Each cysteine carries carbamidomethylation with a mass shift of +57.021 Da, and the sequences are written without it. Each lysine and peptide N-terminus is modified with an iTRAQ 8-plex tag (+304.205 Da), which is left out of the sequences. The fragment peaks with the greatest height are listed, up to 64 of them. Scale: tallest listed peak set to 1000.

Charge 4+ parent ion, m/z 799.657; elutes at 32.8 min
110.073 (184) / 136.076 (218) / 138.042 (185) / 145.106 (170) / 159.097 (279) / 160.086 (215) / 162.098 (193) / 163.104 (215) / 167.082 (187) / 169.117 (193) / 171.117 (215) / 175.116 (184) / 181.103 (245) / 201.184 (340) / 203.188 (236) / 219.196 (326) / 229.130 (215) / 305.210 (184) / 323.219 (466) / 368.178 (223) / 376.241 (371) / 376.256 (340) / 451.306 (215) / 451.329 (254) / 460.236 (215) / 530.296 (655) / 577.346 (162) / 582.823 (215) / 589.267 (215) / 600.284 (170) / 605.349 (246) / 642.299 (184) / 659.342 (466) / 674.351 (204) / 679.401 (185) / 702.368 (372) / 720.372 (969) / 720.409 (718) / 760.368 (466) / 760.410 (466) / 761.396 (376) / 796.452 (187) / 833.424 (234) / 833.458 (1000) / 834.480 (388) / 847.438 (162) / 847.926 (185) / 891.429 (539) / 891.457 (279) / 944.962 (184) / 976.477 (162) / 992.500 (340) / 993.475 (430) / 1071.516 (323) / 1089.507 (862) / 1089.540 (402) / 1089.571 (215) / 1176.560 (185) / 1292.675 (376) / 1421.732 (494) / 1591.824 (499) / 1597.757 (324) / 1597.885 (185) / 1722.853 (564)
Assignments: 175.116 = y1 | 530.296 = y5 | 659.342 = y6 | 891.429 = y8 | 992.500 = y9 | 1089.540 = y10 | 1176.560 = y11 | 376.256 = b1 | 605.349 = b4 | 720.372 = b5 | 833.458 = b6 | 582.823 = b9²⁺ | 1292.675 = b10 | 1421.732 = b11 | 1591.824 = b13 | 1722.853 = b14 | 229.130 = y2-NH3 | 1071.516 = y10-H2O | 702.368 = b5-H2O | 944.962 = b16-H2O²⁺ | 589.267 = PPHQE internal | 110.073 = imm H | 305.210 = tag ion
Suggested sequence: ASAADLPPHQEIGMPSLSPTMTEGNIAR [almost certain, 99%]
Elemental formula: C129[13C]7H223N38[15N]O45S2 | Monoisotopic mass: 3194.6007 Da | Intensity explained: 44% | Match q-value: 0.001 | Specificity: one end was not made by the enzyme

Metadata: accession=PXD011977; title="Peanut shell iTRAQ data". This one is from Arachis hypogaea. Sample details: run type: fraction series; material: shell; extract: high-pH reversed-phase peptide fraction; itraq channels: mixed treatment conditions. The proteins were cleaved with trypsin. Recorded on TripleTOF 5600.